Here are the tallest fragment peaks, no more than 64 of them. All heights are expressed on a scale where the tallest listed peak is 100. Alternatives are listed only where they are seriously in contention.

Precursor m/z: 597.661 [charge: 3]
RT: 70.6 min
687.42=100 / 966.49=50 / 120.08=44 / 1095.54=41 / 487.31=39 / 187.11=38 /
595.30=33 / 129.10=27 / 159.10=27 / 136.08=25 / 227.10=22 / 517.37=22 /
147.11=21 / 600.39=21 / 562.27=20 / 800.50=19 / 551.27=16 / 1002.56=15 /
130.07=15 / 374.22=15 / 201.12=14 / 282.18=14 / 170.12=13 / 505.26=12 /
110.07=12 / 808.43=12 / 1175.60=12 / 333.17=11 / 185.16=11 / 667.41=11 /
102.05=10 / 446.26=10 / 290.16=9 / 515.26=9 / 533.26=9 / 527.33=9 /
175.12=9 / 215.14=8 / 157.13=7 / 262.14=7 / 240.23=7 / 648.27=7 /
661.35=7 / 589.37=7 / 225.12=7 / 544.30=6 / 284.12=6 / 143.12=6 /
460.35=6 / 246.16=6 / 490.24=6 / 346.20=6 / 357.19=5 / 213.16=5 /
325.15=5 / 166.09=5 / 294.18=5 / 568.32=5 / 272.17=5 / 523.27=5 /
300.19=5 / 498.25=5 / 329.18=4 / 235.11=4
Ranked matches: {"VSIVDAGFDSISLLQAR": "99%"}
Bonds covered: 9 of 16
Fragment matches: 175.12 = y_1, 246.16 = y_2, 374.22 = y_3, 487.31 = y_4, 600.39 = y_5, 687.42 = y_6, 800.50 = y_7, 1002.56 = y_9, 300.19 = b_3, 357.19 = y_3-NH3, 282.18 = b_3-H2O, 120.08 = F immonium

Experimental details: Enzymatic digestion was performed using trypsin.